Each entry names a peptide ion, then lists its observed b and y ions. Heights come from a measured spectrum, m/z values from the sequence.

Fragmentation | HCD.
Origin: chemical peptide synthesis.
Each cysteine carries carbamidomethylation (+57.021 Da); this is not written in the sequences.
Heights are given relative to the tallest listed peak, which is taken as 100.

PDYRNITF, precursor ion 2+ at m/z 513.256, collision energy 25
166.086	45	y1
213.087	15	b2
267.134	42	y2
323.651	5	b5++
380.193	40	b6++
430.717	100	b7++
532.251	2	b4
646.294	10	b5
650.362	5	y5
759.378	58	b6
813.425	26	y6
860.426	35	b7
928.452	32	y7

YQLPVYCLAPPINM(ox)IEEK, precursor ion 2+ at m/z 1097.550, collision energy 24
147.113	1	y1
276.155	2	y2
292.129	27	b2
405.213	13	b3
502.266	1	b4
518.282	1	y4
601.334	7	b5
665.317	1	y5
764.398	8	b6
779.360	5	y6
797.386	1	y13++
924.428	6	b7
951.989	14	y16++
989.497	4	y8
1037.512	7	b8
1086.550	100	y9
1108.550	31	b9
1157.587	20	y10
1270.671	7	y11
1430.702	10	y12
1529.782	1	b13
1593.765	6	y13
1789.886	9	y15

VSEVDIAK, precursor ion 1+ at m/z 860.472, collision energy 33
147.113	22	y1
187.108	14	b2
218.150	40	y2
316.150	54	b3
331.234	43	y3
415.219	26	b4
446.261	51	y4
530.246	100	b5
545.329	21	y5
643.330	12	b6
674.372	9	y6
761.404	10	y7

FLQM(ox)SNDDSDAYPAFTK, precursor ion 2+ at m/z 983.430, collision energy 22
147.113	3	y1
248.160	11	y2
261.160	4	b2
389.218	11	b3
395.229	8	y3
466.266	3	y4
536.254	10	b4
563.319	100	y5
623.286	4	b5
726.382	14	y6
737.329	3	b6
789.325	4	y14++
797.419	6	y7
852.356	5	b7
853.354	42	y15++
909.896	4	y16++
912.446	4	y8
967.383	4	b8
999.478	7	y9
1054.415	2	b9
1114.505	7	y10
1169.442	3	b10
1229.532	7	y11
1240.479	6	b11
1343.575	7	y12
1403.542	29	b12
1430.607	13	y13
1571.632	2	b14
1577.642	12	y14
1705.701	1	y15
1718.700	3	b15

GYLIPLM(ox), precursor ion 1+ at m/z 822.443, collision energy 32
166.053	24	y1
279.137	16	y2
334.176	27	b3
376.190	100	y3
447.260	2	b4
489.274	8	y4
544.313	3	b5

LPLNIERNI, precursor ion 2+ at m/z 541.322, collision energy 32
132.102	3	y1
211.144	40	b2
246.145	1	y2
324.228	5	b3
402.246	8	y3
418.753	2	b7++
436.253	2	y7++
438.271	8	b4
475.775	4	b8++
484.780	92	y8++
531.289	28	y4
551.355	1	b5
644.373	27	y5
758.416	100	y6
836.499	1	b7
871.500	76	y7
950.542	2	b8
968.552	33	y8

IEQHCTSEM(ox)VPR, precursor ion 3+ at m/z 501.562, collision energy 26
175.119	4	y1
243.134	26	b2
259.641	5	y4++
272.172	31	y2
324.163	4	y5++
334.645	3	b5++
367.679	5	y6++
371.240	20	y3
385.169	5	b6++
428.685	3	b7++
493.206	7	b8++
498.218	5	y8++
508.251	3	b4
518.276	36	y4
566.747	21	y9++
630.777	29	y10++
647.318	22	y5
668.282	4	b5
695.298	100	y11++
734.350	20	y6
769.330	6	b6
835.398	8	y7
856.362	5	b7
985.404	6	b8
995.428	10	y8
1132.440	2	b9

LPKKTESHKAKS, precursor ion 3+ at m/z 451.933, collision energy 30
106.050	9	y1
211.144	8	b2
234.145	9	y2
285.672	6	y5++
305.182	6	y3
329.188	12	y6++
339.239	3	b3
433.277	11	y4
444.233	6	y8++
461.261	3	b8++
467.334	2	b4
508.280	25	y9++
525.309	3	b9++
560.827	3	b10++
570.336	5	y5
572.328	43	y10++
620.854	100	y11++
624.875	6	b11++
657.368	5	y6
697.424	3	b6
786.410	3	y7
887.458	11	y8
1015.553	8	y9

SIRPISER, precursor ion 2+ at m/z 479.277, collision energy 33
175.119	69	y1
201.123	17	b2
301.169	6	y5++
304.162	3	y2
357.224	29	b3
379.219	5	y6++
391.194	7	y3
435.761	3	y7++
504.278	5	y4
567.361	12	b5
601.330	100	y5
654.393	11	b6
783.436	28	b7